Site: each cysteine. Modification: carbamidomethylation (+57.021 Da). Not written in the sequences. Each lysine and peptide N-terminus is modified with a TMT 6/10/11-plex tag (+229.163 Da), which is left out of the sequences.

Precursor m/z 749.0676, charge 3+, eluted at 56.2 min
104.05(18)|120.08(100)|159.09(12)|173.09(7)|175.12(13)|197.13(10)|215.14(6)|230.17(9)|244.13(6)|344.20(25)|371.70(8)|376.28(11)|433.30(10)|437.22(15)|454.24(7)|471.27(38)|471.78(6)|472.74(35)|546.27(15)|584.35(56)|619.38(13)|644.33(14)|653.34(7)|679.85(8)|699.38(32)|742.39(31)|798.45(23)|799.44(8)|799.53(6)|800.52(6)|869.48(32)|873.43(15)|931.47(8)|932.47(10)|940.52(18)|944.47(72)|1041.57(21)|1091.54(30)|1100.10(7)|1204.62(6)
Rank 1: PSVNDMAFLTAAVDLPQAR (prob. 0.99)
Mods: only the fixed ones; Mass error: +1.5 ppm
Marked peaks:
104.05,imm(M)
120.08,imm(F)
173.09,TA internal
175.12,y1
197.13,LT-18 internal
215.14,LT internal
230.17,whole tag
244.13,TAA internal
454.24,y4-17
471.27,y4
584.35,y5
699.38,y6
742.39,b5
798.45,y7
869.48,y8
873.43,b6
940.52,y9
944.47,b7
1041.57,y10
1091.54,b8
1204.62,b9

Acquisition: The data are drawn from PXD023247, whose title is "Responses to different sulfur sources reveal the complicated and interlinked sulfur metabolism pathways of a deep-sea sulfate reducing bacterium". Biological source: Oceanidesulfovibrio marinus. Conditions of this sample: run type: fraction series; strain: CS1; material: cells. Enzyme: trypsin. Note that the data were acquired on Q Exactive Plus with HCD fragmentation.